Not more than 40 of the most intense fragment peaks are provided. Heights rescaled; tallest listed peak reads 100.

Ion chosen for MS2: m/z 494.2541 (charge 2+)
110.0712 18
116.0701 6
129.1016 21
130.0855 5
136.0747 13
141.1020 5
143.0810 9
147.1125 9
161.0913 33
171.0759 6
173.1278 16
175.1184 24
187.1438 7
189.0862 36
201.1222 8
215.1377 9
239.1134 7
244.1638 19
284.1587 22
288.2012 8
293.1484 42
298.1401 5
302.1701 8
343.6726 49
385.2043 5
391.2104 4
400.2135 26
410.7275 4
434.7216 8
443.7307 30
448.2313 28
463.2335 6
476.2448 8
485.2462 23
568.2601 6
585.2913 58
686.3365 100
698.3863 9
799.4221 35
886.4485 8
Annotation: 110.0712 (imm(H)) | 161.0913 (a2) | 171.0759 (b2-18) | 173.1278 (SI-28 internal) | 175.1184 (y1) | 187.1438 (IT-28 internal) | 189.0862 (b2) | 201.1222 (SI internal) | 215.1377 (IT internal) | 239.1134 (TH internal) | 284.1587 (b3-18) | 288.2012 (y2) | 293.1484 (y4(2+)) | 302.1701 (b3) | 343.6726 (y5(2+)) | 385.2043 (b4-18) | 391.2104 (y6-18(2+)) | 400.2135 (y6(2+)) | 434.7216 (y7-18(2+)) | 443.7307 (y7(2+)) | 448.2313 (y3) | 485.2462 (parent-18(2+)) | 568.2601 (y4-17) | 585.2913 (y4) | 686.3365 (y5) | 799.4221 (y6) | 886.4485 (y7)
Best match: TSITHC(cam)LR - 99%
Modified residues: carbamidomethylation on C6; Chemical formula: C40H70N14O13S; Share of listed intensity explained: 84%; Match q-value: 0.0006; Specificity: one end was not made by the enzyme; Order taken from the database: none

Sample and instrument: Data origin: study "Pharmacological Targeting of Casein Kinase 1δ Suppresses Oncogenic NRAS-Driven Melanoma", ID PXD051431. Species: Homo sapiens. Sample conditions: material: cells; treatment: bait: FLAG-S-USP46; extract: tandem affinity purification (anti-FLAG then S-protein). For digestion, trypsin was used. For these measurements the instrument was Q Exactive and fragmentation was done by HCD.